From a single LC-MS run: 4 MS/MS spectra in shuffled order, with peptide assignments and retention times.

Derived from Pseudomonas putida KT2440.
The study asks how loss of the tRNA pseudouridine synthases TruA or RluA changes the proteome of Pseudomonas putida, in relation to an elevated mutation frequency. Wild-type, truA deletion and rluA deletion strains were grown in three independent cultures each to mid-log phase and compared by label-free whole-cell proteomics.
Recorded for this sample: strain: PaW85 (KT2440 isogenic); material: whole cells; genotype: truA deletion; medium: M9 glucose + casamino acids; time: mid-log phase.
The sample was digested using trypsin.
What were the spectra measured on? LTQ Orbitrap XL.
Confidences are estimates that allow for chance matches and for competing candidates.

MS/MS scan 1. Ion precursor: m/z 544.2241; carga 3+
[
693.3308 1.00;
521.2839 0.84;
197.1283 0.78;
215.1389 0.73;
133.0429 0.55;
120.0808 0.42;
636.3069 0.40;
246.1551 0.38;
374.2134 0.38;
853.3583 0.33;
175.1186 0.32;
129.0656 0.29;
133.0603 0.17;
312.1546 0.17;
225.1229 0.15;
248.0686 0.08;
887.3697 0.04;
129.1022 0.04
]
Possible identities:
- EISSC(+57.02)SNC(+57.02)GDFQAR (almost certain)
Marked peaks: y6+ (693.33), y4+ (521.28), a2+ (215.14), imm(C(cam)) (133.04), imm(F) (120.08), y5+ (636.31), y2+ (246.16), y3+ (374.21), y7+ (853.36), y1+ (175.12), b3-H2O+ (312.15), b2-H2O+ (225.12), int(SC(+57.02)) (248.07)
Recorded at 67.3 min

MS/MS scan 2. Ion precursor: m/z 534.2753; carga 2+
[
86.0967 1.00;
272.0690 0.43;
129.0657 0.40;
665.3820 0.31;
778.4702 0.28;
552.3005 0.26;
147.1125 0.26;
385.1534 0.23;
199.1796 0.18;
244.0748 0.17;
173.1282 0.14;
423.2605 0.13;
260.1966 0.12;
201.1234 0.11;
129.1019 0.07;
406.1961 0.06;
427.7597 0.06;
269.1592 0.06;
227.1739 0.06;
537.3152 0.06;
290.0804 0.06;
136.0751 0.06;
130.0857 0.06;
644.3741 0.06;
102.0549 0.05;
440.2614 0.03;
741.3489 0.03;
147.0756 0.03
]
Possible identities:
- EC(+57.02)LLEYIK (almost certain)
Marked peaks: imm(L/I) (86.10), b2-H2O+ (272.07), y5+ (665.38), y6+ (778.47), y4+ (552.30), y1+ (147.11), b3-H2O+ (385.15), int(LL-CO) (199.18), y3+ (423.26), y2+ (260.20), y1-H2O+ (129.10), int(LEY) (406.20), int(LL) (227.17), b2+ (290.08), imm(Y) (136.08), y1-NH3+ (130.09), a1+ (102.05)
Recorded at 161.1 min

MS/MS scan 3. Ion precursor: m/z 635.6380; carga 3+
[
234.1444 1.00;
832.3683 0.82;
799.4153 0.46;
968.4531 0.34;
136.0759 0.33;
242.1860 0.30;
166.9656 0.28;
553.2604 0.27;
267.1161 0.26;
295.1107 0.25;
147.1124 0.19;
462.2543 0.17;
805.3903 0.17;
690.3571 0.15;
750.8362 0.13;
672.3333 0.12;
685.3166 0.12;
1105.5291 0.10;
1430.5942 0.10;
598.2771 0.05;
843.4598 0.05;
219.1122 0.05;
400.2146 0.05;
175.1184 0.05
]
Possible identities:
- LKYMYTHYDLDLDSK (highly likely)
Marked peaks: y2+ (234.14), y13++ (832.37), y8+ (968.45), imm(Y) (136.08), b2+ (242.19), y9++ (553.26), int(YM-CO) (267.12), int(YM) (295.11), y1+ (147.11), y4+ (462.25), y7+ (805.39), y12++ (750.84), y11++ (685.32)
Recorded at 131.6 min

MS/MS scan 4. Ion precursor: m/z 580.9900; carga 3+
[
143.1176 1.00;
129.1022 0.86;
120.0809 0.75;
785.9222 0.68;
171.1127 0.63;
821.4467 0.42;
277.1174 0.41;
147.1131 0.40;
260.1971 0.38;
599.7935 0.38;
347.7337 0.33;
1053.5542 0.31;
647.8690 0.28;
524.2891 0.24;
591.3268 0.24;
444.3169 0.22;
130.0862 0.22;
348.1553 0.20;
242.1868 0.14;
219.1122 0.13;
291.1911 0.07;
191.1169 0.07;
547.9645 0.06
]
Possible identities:
- VAFELKEDDLHAILK (almost certain)
Marked peaks: a2+ (143.12), y1-H2O+ (129.10), imm(F) (120.08), y13++ (785.92), b2+ (171.11), y14++ (821.45), int(FE) (277.12), y1+ (147.11), y2+ (260.20), y6++ (347.73), y9+ (1053.55), y11++ (647.87), y13+++ (524.29), y10++ (591.33), y4+ (444.32), y1-NH3+ (130.09), int(AFE) (348.16), y2-H2O+ (242.19), int(AF) (219.11), y5++ (291.19), int(AF-CO) (191.12), y14+++ (547.96)
Recorded at 162.3 min